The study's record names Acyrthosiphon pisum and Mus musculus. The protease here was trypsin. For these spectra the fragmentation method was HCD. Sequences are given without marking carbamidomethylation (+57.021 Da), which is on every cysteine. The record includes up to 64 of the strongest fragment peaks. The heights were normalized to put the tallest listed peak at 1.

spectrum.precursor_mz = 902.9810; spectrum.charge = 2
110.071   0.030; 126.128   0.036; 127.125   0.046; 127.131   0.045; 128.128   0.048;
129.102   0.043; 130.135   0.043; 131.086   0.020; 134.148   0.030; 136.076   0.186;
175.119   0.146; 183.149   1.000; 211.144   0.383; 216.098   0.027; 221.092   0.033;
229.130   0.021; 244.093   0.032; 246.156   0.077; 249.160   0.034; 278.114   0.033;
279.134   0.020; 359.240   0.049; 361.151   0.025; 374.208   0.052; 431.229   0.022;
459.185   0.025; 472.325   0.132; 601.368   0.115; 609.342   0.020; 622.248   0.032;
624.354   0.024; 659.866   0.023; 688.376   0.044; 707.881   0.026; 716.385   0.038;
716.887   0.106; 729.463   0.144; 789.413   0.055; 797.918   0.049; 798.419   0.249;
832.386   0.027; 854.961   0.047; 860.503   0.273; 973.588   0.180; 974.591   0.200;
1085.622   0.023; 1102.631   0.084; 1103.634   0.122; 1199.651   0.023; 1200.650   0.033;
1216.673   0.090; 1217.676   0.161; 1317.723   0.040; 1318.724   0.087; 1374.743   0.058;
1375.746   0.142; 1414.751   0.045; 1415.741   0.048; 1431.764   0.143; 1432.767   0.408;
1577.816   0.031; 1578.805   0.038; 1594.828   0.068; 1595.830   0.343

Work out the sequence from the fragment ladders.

The neutral mass is 1803.947 Da for the 2+ precursor at m/z 902.9810.

y series read C-terminus first; origin at water plus a proton (19.018):
y1 175.119: +156.101 = R
y2 246.156: +71.037 = A
y3 359.240: +113.084 = L/I
y4 472.325: +113.085 = L/I
y5 601.368: +129.043 = E
y6 729.463: +128.095 = K
y7 860.503: +131.040 = M
y8 973.588: +113.085 = L/I
y9 1102.631: +129.043 = E
y10 1216.673: +114.042 = N
y11 1317.723: +101.050 = T
y12 1374.743: +57.020 = G
y13 1431.764: +57.021 = G
y14 1594.828: +163.064 = Y
Interval from the last y ion to the full peptide (MH+): 210.13 = a gap that fits L/I + P (order open)

b series | from N-terminus | start H+ (1.007):
b2 211.144: +210.137 = a gap that fits L/I + P (order open)
b3 374.208: +163.064 = Y
b4 431.229: +57.021 = G
b ion 832.386: +401.157 = an unresolved gap

Together the steps give (210.137 Da)YGGTNELMKELLAR, with each open stretch written as its mass. Any L could be I.

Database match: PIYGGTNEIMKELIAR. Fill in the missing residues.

210.137 Da is PI, whose residues add up to 210.137.
Calculated mass 1803.955 Da; observed 1803.947 Da.

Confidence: probable
Peaks accounted for: a2 (183.149), b2 (211.144), y7 (860.503), y8 isotope (974.591), imm(Y) (136.076), y8 (973.588), y1 (175.119), y6 (729.463), y13 (1431.764), y4 (472.325), y5 (601.368), y10 (1216.673), y9 (1102.631), y2 (246.156), y14 (1594.828), y12 (1374.743), b3 (374.208), y3 (359.240), y14(2+) (797.918), y11 (1317.723), y13(2+) (716.385), y10-NH3 isotope (1200.650), internal YGG (278.114), internal YG (221.092), internal NE (244.093), b8 (832.386), internal TN (216.098), y10-NH3 (1199.651), b4 (431.229), y2-NH3 (229.130)